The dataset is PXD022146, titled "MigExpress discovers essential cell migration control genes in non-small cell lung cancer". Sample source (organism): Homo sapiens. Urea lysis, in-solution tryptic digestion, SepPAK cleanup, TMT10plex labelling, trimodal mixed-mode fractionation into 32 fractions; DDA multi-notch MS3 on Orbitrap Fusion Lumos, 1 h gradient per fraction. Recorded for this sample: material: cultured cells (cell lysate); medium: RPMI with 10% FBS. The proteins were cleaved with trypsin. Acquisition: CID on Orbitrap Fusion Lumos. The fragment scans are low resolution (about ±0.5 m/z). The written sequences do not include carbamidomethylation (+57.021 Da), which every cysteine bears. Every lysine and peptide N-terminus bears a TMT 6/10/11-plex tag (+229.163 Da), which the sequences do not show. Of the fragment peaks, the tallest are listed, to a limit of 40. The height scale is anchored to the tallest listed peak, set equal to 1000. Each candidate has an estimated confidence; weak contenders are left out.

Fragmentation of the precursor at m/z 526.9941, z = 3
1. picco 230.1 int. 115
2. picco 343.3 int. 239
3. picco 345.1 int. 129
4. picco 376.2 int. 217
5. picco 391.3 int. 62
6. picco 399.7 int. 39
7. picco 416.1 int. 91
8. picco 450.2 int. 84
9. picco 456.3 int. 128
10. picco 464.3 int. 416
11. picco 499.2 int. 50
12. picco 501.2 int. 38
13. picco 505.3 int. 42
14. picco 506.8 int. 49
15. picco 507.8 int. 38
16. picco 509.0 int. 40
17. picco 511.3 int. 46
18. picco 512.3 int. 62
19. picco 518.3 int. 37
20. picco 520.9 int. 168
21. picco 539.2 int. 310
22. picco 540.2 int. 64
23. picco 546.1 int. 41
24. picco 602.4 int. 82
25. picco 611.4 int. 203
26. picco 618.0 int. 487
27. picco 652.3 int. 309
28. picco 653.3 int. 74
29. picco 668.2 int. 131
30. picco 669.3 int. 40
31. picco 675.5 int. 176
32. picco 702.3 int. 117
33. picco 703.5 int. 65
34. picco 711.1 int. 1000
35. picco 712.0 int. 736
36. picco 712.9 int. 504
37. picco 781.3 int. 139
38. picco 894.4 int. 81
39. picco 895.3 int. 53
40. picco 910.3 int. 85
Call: DALRLELYK (confidence 99%)
Theoretical neutral mass: 1577.9547 Da; Share of listed intensity explained: 43%; Bonds covered: 7 of 8; From protein: Golgin subfamily A member 2 (GOLGA2, Q08379); Taxon: Homo sapiens; Measured neutral mass: 1577.960 Da; Stretches of unproven order: L3-R4
Identified fragments: 618.0 = y8++; 464.3 = b6++; 539.2 = y2; 652.3 = y3; 343.3 = b4++; 376.2 = y1; 781.3 = y4; 668.2 = b4-NH3; 345.1 = b1; 416.1 = b2; 602.4 = b8++; 894.4 = y5; 653.3 = y3 isotope; 540.2 = y2 isotope; 895.3 = y5 isotope; 669.3 = b4-NH3 isotope; 399.7 = b5++; 501.2 = a3